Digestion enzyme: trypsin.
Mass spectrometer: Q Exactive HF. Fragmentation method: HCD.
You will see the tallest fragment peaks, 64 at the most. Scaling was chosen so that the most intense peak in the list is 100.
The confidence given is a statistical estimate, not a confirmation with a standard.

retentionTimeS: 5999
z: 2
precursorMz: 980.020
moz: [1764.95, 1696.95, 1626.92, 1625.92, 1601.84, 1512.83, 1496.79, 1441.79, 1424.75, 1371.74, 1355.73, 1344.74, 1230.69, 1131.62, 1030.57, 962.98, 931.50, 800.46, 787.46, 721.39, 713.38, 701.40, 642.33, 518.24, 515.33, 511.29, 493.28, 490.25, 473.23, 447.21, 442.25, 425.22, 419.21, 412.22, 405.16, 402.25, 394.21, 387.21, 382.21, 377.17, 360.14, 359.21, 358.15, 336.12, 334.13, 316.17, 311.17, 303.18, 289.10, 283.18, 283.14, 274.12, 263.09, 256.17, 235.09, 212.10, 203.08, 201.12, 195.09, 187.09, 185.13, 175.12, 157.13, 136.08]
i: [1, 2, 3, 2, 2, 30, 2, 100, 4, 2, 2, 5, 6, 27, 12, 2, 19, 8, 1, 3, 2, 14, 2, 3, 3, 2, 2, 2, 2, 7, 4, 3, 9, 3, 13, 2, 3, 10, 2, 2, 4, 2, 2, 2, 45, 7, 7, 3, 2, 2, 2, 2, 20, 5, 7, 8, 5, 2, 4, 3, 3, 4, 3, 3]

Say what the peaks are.
y1 (175.12); y3 (303.18); y4 (402.25); y5 (515.33); y7 (701.40); y8 (800.46); y9 (931.50); y10 (1030.57); y11 (1131.62); y12 (1230.69); y13 (1344.74); y14 (1441.79); y14++ (721.39); y15 (1512.83); y16 (1625.92); y17 (1696.95); b2 (263.09); b3 (334.13); b4 (447.21); b5 (518.24); y14-NH3 (1424.75); a2 (235.09); a4 (419.21); a5 (490.25); int(AI-CO) (157.13); int(AI) (185.13); int(VT) (201.12); int(MA) (203.08); int(PN) (212.10); int(AIA) (256.17); int(APN) (283.14); int(PNV) (311.17); int(MAI) (316.17); int(APNV) (382.21); int(MAIA) (387.21); int(PNVT) (412.22); int(PNVTV) (511.29); int(PNVTVM) (642.33); y16 M+1 (1626.92)

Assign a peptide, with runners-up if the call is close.
1) MMAIAPNVTVMVGELVGAR	99%

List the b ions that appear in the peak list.
b2, b3, b4 and b5.

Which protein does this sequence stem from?
Nucleolar protein 58 (NOP58, Q9Y2X3), residues 279 to 297.

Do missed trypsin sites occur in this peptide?
None.